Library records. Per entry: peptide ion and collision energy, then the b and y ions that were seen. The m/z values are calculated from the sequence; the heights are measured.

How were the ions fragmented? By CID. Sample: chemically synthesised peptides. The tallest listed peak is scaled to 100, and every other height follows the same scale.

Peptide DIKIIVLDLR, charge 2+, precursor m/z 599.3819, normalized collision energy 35
(175.119;2) "y1"
(229.118;3) "b2"
(288.203;98) "y2"
(357.213;10) "b3"
(403.230;12) "y3"
(470.297;42) "b4"
(485.326;61) "y8++"
(512.326;1) "b9++"
(516.314;19) "y4"
(541.868;99) "y9++"
(583.381;19) "b5"
(615.382;36) "y5"
(682.450;27) "b6"
(728.466;100) "y6"
(795.534;17) "b7"
(841.551;80) "y7"
(910.561;81) "b8"
(969.646;7) "y8"
(1023.645;2) "b9"

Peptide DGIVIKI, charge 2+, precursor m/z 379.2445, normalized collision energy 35
(132.102;9) "y1"
(173.056;2) "b2"
(260.197;9) "y2"
(286.140;58) "b3"
(293.220;7) "y5++"
(313.697;6) "b6++"
(321.731;3) "y6++"
(373.281;25) "y3"
(385.208;5) "b4"
(472.349;100) "y4"
(498.292;16) "b5"
(585.433;4) "y5"
(626.387;19) "b6"

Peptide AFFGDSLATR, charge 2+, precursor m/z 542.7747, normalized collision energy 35
(175.119;3) "y1"
(219.113;34) "b2"
(276.167;12) "y2"
(347.204;18) "y3"
(366.181;16) "b3"
(423.203;8) "b4"
(433.722;88) "y8++"
(460.288;47) "y4"
(507.256;17) "y9++"
(547.320;3) "y5"
(625.262;4) "b6"
(662.347;16) "y6"
(719.368;61) "y7"
(738.346;9) "b7"
(809.383;6) "b8"
(866.437;100) "y8"
(910.430;3) "b9"